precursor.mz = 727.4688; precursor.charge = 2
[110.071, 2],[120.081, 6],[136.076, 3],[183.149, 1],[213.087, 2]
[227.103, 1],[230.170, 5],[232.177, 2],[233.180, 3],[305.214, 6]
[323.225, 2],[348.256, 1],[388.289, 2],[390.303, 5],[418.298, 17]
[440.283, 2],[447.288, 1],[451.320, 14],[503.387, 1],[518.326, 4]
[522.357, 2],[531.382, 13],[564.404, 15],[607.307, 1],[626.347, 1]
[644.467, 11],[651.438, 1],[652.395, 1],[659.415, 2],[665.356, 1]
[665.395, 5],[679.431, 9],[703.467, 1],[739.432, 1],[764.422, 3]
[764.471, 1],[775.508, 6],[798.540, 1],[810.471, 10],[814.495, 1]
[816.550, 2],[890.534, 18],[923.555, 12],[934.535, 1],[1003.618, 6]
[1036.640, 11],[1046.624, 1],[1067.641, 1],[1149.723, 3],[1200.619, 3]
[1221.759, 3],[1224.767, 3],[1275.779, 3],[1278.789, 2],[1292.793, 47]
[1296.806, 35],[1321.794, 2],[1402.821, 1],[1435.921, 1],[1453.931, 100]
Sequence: (tmtpro)-LILMDLK(tmtpro)
Estimated probability: 99%
Explained intensity: 60%; Protein match: Protein misato homolog 1 (Msto1, A6J6B0); Residues: 67-73; Observed mass: 1452.923 Da
Peaks accounted for:
whole tag 305.214
a1 390.303
b1 418.298
y1 451.320
a2 503.387
b2 531.382
y2 564.404
b3 644.467
y3 679.431
b4 775.508
y4 810.471
b5 890.534
y5 923.555
b6 1003.618
y6 1036.640
precursor 1453.931

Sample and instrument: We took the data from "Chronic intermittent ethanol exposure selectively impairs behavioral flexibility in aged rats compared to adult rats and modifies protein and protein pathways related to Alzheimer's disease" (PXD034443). Species: Rattus norvegicus. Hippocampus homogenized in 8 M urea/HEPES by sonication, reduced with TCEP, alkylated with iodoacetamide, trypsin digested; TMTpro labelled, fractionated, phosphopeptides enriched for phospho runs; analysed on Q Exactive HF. Recorded for this sample: material: hippocampus; time: aged (70 weeks old at start); tmt mix: ethanol gavage and water gavage rats; fraction: 21. Digested with trypsin. Measured on Q Exactive HF.